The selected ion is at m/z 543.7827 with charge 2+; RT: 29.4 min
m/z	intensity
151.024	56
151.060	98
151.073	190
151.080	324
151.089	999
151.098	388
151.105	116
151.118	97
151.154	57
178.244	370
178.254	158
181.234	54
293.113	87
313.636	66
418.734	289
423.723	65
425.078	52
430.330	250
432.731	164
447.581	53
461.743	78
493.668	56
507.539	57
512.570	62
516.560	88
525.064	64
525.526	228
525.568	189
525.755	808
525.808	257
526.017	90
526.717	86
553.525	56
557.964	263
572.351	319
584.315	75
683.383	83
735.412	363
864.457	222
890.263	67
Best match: RSKTVYEGF, 90%
Modified residues: none
Calculated monoisotopic mass: 1085.5506 Da
Explained intensity: 15%
Bond coverage: 3 of 8
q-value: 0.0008
Protein: E3 ubiquitin-protein ligase FANCL (FANCL, Q9NW38)
Position in protein: 20-28
Species: Homo sapiens
Measured neutral mass: 1085.551 Da
Stretches of unproven order: R1-V5, G8-F9
Peak assignments: b_6 at 735.412, b_5 at 572.351, b_7 at 864.457, b_7^2 at 432.731, b_7-H2O^2 at 423.723

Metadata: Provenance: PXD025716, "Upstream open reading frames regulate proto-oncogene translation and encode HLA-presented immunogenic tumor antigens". Sample: Homo sapiens. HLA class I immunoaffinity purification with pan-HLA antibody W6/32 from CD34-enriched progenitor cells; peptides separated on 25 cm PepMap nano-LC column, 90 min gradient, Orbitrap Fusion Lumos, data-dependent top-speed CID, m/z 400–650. Sample conditions: material: CD34-enriched hematopoietic progenitor cells from mobilized blood; clinical group: benign (no hematological malignancy); extract: HLA class I peptides (W6/32 immunoaffinity); method: nano-LC-MS/MS, Orbitrap Fusion Lumos, CID, positive. Was there a digestion step? No, the peptides were measured without protease treatment. Fragmentation was carried out by CID.